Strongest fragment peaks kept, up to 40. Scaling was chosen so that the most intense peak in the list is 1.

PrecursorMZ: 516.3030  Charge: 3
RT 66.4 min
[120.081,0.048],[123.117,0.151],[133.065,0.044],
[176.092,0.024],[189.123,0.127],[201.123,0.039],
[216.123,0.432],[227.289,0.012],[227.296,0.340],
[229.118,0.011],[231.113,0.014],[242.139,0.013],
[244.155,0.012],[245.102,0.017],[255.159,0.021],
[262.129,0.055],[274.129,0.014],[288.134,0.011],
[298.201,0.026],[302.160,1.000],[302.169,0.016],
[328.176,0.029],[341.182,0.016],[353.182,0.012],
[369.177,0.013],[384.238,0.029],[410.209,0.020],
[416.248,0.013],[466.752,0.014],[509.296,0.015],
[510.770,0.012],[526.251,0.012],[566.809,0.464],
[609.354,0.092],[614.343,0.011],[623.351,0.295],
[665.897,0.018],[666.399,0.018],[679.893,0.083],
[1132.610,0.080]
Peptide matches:
* LSLHRPALEDLLLG: high, 85%
* another sequence or form: very low, 15%
Modifications: none | Elemental formula: C70H119N19O20 | Precursor error: -0.5 ppm | Matched intensity: 31% | Bond coverage: 5 of 13 | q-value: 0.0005 | Observed mass: 1545.887 Da | Cleavage: one end was not made by the enzyme
Explained peaks: [(189.12, "y2"), (201.12, "b2"), (509.30, "b9^2"), (1132.61, "b10"), (566.81, "b10^2"), (623.35, "b11^2"), (679.89, "b12^2"), (614.34, "b11-H2O^2"), (526.25, "internal-PALED")]

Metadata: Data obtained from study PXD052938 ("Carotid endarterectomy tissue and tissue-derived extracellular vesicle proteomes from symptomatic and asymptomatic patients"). The sample was obtained from Homo sapiens. Proteins were subjected to digestion with trypsin. For these measurements the instrument was Orbitrap Exploris 480 and fragmentation was done by HCD.